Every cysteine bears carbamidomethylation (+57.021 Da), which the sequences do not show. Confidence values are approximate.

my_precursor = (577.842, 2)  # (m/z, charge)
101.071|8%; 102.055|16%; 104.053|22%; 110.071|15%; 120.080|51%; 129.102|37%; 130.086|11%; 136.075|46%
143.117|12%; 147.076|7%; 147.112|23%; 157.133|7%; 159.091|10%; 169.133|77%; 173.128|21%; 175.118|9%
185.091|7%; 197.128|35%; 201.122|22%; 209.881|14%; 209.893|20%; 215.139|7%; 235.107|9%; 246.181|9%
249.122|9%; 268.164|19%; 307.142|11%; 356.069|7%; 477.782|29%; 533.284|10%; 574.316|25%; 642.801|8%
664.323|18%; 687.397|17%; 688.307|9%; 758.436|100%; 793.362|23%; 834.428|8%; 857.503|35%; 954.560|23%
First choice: LSPVALAQEVK
P(correct): 0.99
Other possibilities: none
Mods: none | Calculated monoisotopic mass: 1153.6707 Da | Cleavages seen: 7 of 10 | Precursor neutral mass: 1153.669 Da | Stretches of unproven order: L1-S2, A7-E9
Peak labels: 101.071: Q immonium, 102.055: E immonium, 129.102: y1-H2O, 130.086: y1-NH3, 147.112: y1, 173.128: a2, 201.122: b2, 246.181: y2, 268.164: int PVA, 477.782: y9++, 574.316: y5, 687.397: y6, 758.436: y7, 857.503: y8, 954.560: y9

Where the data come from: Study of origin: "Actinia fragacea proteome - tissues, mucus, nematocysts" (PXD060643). The sample is from Actinia fragacea. Conditions of this sample: extract: SDT buffer protein extract, trypsin digest. Cleaved with trypsin. Instrument for these spectra: Q Exactive HF.